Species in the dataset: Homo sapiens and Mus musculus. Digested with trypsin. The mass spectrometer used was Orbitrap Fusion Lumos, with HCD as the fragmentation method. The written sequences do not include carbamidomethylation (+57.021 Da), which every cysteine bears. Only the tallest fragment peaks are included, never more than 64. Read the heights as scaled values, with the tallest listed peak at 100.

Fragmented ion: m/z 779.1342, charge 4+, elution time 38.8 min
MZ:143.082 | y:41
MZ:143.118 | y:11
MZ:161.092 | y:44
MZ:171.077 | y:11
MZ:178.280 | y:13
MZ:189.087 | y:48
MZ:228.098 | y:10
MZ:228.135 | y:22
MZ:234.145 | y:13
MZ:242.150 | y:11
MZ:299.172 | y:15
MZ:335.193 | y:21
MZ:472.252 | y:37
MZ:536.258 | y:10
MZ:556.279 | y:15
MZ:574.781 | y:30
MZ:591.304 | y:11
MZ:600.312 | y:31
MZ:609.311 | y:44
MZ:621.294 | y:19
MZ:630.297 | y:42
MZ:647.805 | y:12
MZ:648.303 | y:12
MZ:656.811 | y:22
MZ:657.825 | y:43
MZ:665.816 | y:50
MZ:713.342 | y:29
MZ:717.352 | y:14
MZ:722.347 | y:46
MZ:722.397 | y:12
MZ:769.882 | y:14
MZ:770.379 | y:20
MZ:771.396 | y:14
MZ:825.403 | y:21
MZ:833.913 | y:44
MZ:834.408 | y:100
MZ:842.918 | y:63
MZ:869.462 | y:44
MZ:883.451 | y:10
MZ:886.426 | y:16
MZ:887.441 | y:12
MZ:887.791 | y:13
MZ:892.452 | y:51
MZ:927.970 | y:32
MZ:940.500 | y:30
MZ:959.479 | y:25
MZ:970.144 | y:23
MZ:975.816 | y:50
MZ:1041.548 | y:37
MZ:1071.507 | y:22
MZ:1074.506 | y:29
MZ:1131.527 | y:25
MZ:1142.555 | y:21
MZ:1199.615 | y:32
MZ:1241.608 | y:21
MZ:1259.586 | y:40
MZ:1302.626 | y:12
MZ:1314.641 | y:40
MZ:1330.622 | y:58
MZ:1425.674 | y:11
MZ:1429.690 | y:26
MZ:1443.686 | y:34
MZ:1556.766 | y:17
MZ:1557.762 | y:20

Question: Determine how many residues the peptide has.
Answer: A total of 29 residues.

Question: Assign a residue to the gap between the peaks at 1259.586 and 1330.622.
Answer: Observed difference: 71.036. Matching residue: alanine (A). Residue mass: 71.037.

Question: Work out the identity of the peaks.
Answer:
161.092: a2
171.077: b2-H2O
189.087: b2
228.098: b3-H2O
228.135: int VQ
234.145: y2
242.150: int QL
299.172: int QAV
335.193: y3
472.252: y4
591.304: y5-H2O
600.312: y11²⁺
609.311: y5
621.294: b12-H2O²⁺
630.297: b12²⁺
656.811: b13-H2O²⁺
657.825: y12²⁺
665.816: b13²⁺
713.342: y13-H2O²⁺
717.352: b7
722.347: y13²⁺
722.397: y6
769.882: y14-H2O²⁺
770.379: b15-H2O²⁺
833.913: y15-H2O²⁺
834.408: y15-NH3²⁺
842.918: y15²⁺
869.462: y7
883.451: y16-H2O²⁺
892.452: y16²⁺
927.970: y17²⁺
940.500: y8
959.479: b9
975.816: y27³⁺
1041.548: y9
1074.506: b10
1131.527: b11
1142.555: y21²⁺
1199.615: y11
1259.586: b12
1302.626: a13
1314.641: y12
1330.622: b13
1425.674: y13-H2O
1429.690: b14
1443.686: y13
1556.766: y14
1557.762: b15

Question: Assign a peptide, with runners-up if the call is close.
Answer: STGDSLRLEDGQAVQLEDGTTAFIHHTSK (0.99)